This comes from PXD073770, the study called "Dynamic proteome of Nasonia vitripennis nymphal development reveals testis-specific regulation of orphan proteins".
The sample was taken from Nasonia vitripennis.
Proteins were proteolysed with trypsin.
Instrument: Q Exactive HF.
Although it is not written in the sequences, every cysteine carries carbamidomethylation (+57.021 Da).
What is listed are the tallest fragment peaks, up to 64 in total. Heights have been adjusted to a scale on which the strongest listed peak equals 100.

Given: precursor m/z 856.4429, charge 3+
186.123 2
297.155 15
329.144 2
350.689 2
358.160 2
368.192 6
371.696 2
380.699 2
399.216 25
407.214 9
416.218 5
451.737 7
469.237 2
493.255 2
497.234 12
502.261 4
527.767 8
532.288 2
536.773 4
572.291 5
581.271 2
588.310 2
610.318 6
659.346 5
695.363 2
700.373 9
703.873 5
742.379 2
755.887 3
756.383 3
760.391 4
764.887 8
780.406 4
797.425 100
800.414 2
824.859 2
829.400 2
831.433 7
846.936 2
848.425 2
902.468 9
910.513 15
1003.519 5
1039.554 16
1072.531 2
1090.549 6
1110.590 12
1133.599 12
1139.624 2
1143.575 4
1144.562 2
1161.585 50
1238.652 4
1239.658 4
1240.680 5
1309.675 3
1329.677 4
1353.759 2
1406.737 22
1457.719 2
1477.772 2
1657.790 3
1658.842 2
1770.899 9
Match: RTSTAAATAATSAPAQAELPPAQQTR
ID confidence: high, 99%
Competing matches: none
Theoretical neutral mass: 2566.3099 Da; Mass error: -1.2 ppm; Cleavages seen: 16 of 25; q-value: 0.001; Measured neutral mass: 2566.307 Da; Residues the ladder does not order: R1-A6, P21-A22, Q23-R26
Interpreted peaks: 532.288: y4+, 700.373: y6+, 350.689: y6++, 797.425: y7+, 399.216: y7++, 910.513: y8+, 1039.554: y9+, 1110.590: y10+, 1238.652: y11+, 1309.675: y12+, 1406.737: y13+, 703.873: y13++, 1477.772: y14+, 588.310: b6+, 659.346: b7+, 760.391: b8+, 380.699: b8++, 831.433: b9+, 416.218: b9++, 902.468: b10+, 451.737: b10++, 1003.519: b11+, 502.261: b11++, 1090.549: b12+, 1161.585: b13+, 1329.677: b15+, 1457.719: b16+, 764.887: b17++, 829.400: b18++, 1770.899: b19+, 780.406: y7-NH3+, 695.363: y13-NH3++, 742.379: b8-H2O+, 371.696: b8-H2O++, 407.214: b9-H2O++, 493.255: b11-H2O++, 1072.531: b12-H2O+, 536.773: b12-H2O++, 1143.575: b13-H2O+, 1144.562: b13-NH3+, 572.291: b13-H2O++, 755.887: b17-H2O++, 756.383: b17-NH3++, 297.155: int PAQ, 329.144: int QAE, 368.192: int APAQ, 497.234: int PAQAE, 610.318: int PAQAEL, 1239.658: y11+ 13C